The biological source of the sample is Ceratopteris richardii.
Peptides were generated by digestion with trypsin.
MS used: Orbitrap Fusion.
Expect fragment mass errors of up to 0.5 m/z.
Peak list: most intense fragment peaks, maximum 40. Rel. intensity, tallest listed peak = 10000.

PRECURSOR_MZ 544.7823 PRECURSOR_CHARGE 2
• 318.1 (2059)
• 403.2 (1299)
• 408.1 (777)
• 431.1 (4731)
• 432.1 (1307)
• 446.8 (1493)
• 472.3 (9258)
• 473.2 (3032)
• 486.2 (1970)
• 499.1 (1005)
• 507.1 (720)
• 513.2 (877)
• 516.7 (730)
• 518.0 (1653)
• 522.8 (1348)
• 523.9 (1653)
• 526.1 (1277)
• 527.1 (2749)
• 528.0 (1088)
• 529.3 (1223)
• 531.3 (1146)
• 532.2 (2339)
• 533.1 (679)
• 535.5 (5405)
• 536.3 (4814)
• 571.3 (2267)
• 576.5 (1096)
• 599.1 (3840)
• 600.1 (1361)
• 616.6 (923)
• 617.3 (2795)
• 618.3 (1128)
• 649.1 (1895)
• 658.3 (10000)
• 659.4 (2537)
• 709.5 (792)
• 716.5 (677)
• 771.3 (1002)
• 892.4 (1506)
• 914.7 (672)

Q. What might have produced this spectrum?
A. DSDISVPSIR (confident, 99%)

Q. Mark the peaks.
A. 318.1 b3+, 403.2 a4+, 431.1 b4+, 432.1 b4+ iso1, 472.3 y4+, 473.2 y4+ iso1, 518.0 b5+, 535.5 parent-H2O++, 571.3 y5+, 617.3 b6+, 618.3 b6+ iso1, 658.3 y6+, 659.4 y6+ iso1, 771.3 y7+

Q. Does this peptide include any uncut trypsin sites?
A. The peptide contains none.

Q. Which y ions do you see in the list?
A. y4, y5, y6 and y7.

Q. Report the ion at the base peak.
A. The peak at m/z 658.3 is assigned to y6+, which represents the last 6 residues (SVPSIR), charge 1+.

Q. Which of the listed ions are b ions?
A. b3, b4, b5 and b6.